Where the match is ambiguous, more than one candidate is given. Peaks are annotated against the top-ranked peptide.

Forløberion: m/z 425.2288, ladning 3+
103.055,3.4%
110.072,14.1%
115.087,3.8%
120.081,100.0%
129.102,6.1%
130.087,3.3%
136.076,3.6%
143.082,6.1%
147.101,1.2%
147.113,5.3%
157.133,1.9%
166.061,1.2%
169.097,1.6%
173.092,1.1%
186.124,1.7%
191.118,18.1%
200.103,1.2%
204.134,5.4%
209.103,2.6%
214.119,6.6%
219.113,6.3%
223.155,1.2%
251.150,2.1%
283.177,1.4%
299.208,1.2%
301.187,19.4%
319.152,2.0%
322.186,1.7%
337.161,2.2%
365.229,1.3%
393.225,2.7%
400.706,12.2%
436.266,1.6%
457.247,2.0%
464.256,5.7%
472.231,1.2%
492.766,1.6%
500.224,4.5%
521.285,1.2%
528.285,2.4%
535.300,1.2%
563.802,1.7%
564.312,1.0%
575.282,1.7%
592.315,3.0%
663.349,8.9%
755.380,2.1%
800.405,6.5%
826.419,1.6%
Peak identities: imm. H = 110.072, int AA-CO = 115.087, imm. F = 120.081, y(1)-H2O = 129.102, y(1)-NH3 = 130.087, imm. Y = 136.076, int AA = 143.082, y(1) = 147.113, y(2)-H2O = 186.124, a(2) = 191.118, int AQ = 200.103, y(2) = 204.134, int HA = 209.103, int AAA = 214.119, b(2) = 219.113, int IH-CO = 223.155, int IH = 251.150, y(3)-H2O = 283.177, y(3) = 301.187, int AIH = 322.186, int HAQ = 337.161, int AAIH = 393.225, y(7)²⁺ = 400.706, y(8)²⁺ = 457.247, y(4) = 464.256, y(9)²⁺ = 492.766, int HAQY = 500.224, y(10)²⁺ = 528.285, y(11)²⁺ = 563.802, y(5)-NH3 = 575.282, y(5) = 592.315, y(6) = 663.349, y(7) = 800.405
Best match: FAAAIHAQYPGK, 0.99
Chemical formula: C60H88N16O15
Theoretical neutral mass: 1272.6615 Da
Mass error: +2.4 ppm
Matched intensity: 91%
Backbone bonds with an ion: 11 of 11
Precursor neutral mass: 1272.665 Da

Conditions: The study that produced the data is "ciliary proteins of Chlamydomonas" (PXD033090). Biological source: Chlamydomonas reinhardtii. Conditions of this sample: strain: 21gr (CC-1690, mt+); genotype: wild type; material: cilia. Proteins were cut into peptides with trypsin. Recorded with HCD fragmentation (instrument: Q Exactive HF).